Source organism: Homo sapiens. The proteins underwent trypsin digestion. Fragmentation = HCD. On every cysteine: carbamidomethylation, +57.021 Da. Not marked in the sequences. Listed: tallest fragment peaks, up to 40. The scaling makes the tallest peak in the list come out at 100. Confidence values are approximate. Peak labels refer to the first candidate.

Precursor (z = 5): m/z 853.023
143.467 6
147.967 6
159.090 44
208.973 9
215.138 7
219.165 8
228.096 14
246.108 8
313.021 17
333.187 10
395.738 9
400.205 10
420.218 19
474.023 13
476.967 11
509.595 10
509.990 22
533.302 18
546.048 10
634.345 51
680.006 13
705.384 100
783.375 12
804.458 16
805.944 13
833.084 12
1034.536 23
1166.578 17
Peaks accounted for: 333.187 [y_3], 420.218 [y_4], 533.302 [y_5], 634.345 [y_6], 705.384 [y_7], 804.458 [y_8], 1034.536 [y_10], 246.108 [b_3], 228.096 [b_3-H2O], 215.138 [internal-TI], 159.090 [W immonium]
First choice: GTSVQSIELVLPPHANHHGNTFGGQIM(ox)AWMETVATISASR
Estimated probability: 0.30
Competing matches: GTSVQSIELVLPPHANHHGNTFGGQIMAWM(ox)ETVATISASR (prob. 0.30)
Neutral mass: 4260.079 Da